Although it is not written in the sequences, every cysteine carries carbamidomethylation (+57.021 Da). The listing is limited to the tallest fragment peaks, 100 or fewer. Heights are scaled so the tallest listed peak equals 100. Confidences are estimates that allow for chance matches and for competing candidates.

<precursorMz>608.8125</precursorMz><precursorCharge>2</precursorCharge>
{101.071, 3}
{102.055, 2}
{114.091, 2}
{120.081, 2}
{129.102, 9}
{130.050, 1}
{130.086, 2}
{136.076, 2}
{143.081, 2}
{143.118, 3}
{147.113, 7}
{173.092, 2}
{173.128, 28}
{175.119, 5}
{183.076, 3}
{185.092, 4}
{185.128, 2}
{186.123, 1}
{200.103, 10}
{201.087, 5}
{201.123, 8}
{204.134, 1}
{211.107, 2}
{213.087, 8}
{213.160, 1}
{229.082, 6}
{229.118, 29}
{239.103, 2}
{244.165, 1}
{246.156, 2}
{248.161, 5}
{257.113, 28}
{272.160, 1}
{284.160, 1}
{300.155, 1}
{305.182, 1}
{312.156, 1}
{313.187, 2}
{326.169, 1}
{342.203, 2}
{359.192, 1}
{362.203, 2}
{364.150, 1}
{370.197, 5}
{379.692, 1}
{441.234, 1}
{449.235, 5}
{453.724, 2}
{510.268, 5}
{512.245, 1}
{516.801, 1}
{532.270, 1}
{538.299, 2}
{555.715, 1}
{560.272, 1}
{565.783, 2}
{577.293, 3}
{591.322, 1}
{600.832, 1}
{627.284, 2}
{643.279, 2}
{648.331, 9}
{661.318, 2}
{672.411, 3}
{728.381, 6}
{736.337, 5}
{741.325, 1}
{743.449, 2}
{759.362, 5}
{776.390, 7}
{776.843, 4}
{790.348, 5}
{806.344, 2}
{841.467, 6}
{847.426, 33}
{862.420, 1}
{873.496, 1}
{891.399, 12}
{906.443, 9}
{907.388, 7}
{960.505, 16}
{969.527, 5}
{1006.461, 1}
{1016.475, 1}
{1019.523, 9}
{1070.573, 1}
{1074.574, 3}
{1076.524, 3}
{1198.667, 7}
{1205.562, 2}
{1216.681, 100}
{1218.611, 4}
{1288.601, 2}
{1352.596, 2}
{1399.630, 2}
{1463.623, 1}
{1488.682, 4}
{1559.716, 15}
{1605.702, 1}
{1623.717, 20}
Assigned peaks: {"101.071": "imm(Q)", "129.102": "y1-H2O", "130.050": "a1", "130.086": "y1-NH3", "147.113": "y1", "186.123": "y2-H2O", "204.134": "y2", "229.118": "a2", "239.103": "b2-H2O", "257.113": "b2", "305.182": "y3", "313.187": "internal-IAQ", "342.203": "a3", "362.203": "y4", "370.197": "b3", "379.692": "y8-H2O^2", "441.234": "b4", "449.235": "y5", "560.272": "y6-NH3", "577.293": "y6", "648.331": "y7", "759.362": "y8-NH3", "776.390": "y8", "847.426": "y9", "960.505": "y10"}
Top hit: (ac)-DVIAQAQSGTGK
Conf.: 0.85
Other candidates: n/a
Chemical formula: C50H85N15O20 | Monoisotopic mass: 1215.6095 Da | Mass error: +0.8 ppm | Cleavages seen: 10 of 11 | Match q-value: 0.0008 | Precursor neutral mass: 1215.610 Da | Order not fixed by the main ion series: D1-V2

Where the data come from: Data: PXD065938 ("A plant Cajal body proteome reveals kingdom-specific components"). The origin of the sample is Nicotiana benthamiana. Recorded for this sample: material: leaf nuclear fractions and isolated Cajal bodies; extract: fluorescence-activated sorted nuclei and particles, crosslink reversed; method: label-free, Orbitrap Exploris 480, top20 HCD; pooled peak list. The sample was digested using trypsin. The software merged each recognised isotope cluster into one peak at charge 1.